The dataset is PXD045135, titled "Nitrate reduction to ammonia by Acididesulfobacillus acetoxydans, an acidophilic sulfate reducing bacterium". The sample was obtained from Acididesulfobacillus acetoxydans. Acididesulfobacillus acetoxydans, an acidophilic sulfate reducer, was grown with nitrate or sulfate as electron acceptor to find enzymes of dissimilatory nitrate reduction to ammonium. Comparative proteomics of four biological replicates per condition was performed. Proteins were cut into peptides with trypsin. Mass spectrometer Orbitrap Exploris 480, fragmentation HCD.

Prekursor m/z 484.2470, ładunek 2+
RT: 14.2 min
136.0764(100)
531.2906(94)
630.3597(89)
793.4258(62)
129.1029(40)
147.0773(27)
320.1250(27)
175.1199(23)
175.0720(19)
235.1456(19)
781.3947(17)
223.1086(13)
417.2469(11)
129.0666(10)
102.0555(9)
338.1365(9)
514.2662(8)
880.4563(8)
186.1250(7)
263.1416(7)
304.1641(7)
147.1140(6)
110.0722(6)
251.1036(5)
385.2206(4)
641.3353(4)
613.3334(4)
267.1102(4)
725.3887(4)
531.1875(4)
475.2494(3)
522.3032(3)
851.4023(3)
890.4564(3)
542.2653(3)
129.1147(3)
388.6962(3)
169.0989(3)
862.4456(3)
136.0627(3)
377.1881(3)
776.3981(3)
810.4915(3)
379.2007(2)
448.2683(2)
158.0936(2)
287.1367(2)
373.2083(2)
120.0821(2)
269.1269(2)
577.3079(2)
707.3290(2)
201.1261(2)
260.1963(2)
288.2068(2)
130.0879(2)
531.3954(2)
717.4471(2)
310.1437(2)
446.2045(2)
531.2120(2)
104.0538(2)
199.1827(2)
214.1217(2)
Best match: SSYVNLER (near certain)
Modified residues: none
Molecular formula: C41H66N12O15
Explained intensity: 77%
Bond coverage: 7 of 7
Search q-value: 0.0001
Source protein: Riboflavin synthase (DEACI_2502, A0A8S0VXE9)
Ion assignments: 102.0555 -> imm E, 129.1147 -> imm R, 136.0764 -> imm Y, 147.0773 -> a2, 158.0936 -> y1-NH3, 175.0720 -> b2, 175.1199 -> y1, 186.1250 -> internal VN-CO, 214.1217 -> internal VN, 223.1086 -> internal SY-CO, 235.1456 -> internal YV-CO, 251.1036 -> internal SY, 263.1416 -> internal YV, 287.1367 -> y2-NH3, 304.1641 -> y2, 310.1437 -> a3, 320.1250 -> b3-H2O, 338.1365 -> b3, 417.2469 -> y3, 514.2662 -> y4-NH3, 531.2906 -> y4, 613.3334 -> y5-NH3, 630.3597 -> y5, 776.3981 -> y6-NH3, 793.4258 -> y6, 862.4456 -> y7-H2O, 880.4563 -> y7